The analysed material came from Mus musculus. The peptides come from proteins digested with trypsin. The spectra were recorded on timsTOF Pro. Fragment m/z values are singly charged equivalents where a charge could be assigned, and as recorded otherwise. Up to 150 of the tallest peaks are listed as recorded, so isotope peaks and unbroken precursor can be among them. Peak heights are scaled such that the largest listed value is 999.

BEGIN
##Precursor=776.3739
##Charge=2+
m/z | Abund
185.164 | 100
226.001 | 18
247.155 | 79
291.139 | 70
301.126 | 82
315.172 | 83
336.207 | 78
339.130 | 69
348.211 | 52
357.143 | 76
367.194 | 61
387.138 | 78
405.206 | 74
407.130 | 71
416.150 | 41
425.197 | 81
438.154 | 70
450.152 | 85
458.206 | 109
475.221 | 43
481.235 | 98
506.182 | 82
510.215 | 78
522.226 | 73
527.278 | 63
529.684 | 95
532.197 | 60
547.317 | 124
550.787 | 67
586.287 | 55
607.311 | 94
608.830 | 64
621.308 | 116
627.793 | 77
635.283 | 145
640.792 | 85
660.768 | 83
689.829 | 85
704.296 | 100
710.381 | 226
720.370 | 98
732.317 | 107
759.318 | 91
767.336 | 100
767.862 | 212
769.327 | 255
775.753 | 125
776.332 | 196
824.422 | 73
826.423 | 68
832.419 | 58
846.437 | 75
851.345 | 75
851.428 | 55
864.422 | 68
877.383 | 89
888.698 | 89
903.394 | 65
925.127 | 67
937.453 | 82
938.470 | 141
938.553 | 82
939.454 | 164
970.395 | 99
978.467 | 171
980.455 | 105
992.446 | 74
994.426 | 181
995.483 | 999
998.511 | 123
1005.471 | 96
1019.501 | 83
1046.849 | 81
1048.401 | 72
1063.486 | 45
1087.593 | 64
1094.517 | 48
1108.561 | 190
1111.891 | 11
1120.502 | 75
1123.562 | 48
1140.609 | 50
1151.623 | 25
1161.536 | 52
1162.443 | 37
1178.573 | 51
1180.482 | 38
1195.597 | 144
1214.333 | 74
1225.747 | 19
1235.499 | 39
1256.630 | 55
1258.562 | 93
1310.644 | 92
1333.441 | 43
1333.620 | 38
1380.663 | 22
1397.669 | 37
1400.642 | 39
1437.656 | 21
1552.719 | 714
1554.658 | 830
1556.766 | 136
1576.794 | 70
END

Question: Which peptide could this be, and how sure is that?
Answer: {"GPSDSIGNNYSLTAR": "secure"}

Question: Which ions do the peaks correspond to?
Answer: 339.130 = b4-H2O, 357.143 = b4, 547.317 = y5, 710.381 = y6, 767.862 = prec-NH3++, 824.422 = y7, 938.470 = y8, 978.467 = y9-NH3, 995.483 = y9, 1108.561 = y10, 1178.573 = y11-NH3, 1195.597 = y11, 1310.644 = y12, 1380.663 = y13-NH3, 1397.669 = y13

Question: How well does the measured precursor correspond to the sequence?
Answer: The calculated value is m/z 776.3735, and the resulting error is +0.5 ppm.

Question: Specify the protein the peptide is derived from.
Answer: Dynein axonemal heavy chain 3 (Dnah3, Q8BW94), residues 76 to 90.

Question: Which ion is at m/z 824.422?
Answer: m/z 824.422 is assigned as y7, that is, the last 7 residues (NYSLTAR), charge 1+.

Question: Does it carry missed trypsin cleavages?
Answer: Missed sites: 0.